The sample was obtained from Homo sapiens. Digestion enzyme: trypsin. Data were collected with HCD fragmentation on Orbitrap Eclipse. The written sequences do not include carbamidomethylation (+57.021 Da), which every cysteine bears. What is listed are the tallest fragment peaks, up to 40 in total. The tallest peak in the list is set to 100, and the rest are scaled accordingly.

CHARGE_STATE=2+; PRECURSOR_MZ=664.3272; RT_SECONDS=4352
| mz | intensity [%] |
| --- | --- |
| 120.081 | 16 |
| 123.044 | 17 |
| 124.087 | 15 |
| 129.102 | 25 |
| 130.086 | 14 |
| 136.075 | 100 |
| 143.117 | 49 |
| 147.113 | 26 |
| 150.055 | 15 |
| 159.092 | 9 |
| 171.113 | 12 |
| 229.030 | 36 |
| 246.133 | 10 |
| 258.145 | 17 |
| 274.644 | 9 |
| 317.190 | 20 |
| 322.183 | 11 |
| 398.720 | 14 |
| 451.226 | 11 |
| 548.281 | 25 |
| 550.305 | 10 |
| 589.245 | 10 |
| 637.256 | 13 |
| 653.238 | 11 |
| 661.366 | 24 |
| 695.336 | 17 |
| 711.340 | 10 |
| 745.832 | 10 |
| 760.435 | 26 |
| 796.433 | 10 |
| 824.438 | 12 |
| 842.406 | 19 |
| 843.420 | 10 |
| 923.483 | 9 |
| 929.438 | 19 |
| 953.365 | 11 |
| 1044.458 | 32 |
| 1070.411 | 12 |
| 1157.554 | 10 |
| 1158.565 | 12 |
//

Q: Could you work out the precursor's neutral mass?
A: First m/z − 1.00728, then × 2: 1326.640 Da.

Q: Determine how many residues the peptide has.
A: Its length is 11 residues.

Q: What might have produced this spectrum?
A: GIIDSFYQEQK
Chance of being right: 99%

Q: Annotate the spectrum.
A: 120.081: immonium F, 129.102: y1-H2O, 130.086: y1-NH3, 136.075: immonium Y, 143.117: a2, 147.113: y1, 171.113: b2, 258.145: y2-NH3, 695.336: y5, 842.406: y6, 929.438: y7, 1044.458: y8, 1157.554: y9, 1158.565: y9 M+1